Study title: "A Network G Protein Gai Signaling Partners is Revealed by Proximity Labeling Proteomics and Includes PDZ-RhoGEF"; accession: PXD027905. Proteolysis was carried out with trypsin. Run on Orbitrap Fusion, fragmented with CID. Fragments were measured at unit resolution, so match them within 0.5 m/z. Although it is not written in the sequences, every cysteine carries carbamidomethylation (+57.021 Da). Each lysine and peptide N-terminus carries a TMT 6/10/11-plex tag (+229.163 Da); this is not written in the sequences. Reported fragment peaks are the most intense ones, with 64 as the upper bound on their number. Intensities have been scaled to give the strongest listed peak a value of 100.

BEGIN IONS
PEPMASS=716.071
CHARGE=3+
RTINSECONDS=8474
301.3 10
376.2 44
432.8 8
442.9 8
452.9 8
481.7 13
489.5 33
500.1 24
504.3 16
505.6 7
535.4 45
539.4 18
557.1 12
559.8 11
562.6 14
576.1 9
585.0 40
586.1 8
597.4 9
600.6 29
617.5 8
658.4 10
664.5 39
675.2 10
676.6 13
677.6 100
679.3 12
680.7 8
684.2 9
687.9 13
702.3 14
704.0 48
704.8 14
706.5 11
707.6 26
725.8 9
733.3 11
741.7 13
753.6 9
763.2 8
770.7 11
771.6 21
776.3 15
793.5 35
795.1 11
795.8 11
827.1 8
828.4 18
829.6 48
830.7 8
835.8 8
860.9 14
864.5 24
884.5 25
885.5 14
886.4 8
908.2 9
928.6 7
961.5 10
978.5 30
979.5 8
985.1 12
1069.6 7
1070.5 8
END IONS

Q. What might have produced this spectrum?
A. DITVILNAVNAECQK
Probability correct: 99%

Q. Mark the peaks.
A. 376.2 = y1 | 504.3 = y2 | 664.5 = y3 | 793.5 = y4 | 864.5 = y5 | 432.8 = y5++ | 978.5 = y6 | 539.4 = y7++ | 658.4 = b4 | 771.6 = b5 | 884.5 = b6 | 442.9 = b6++ | 500.1 = b7++ | 1069.6 = b8 | 535.4 = b8++ | 585.0 = b9++ | 677.6 = b11++ | 961.5 = y6-NH3 | 576.1 = b9-H2O++ | 885.5 = b6 iso1 | 979.5 = y6 iso1

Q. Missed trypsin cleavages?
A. Missed sites: 0.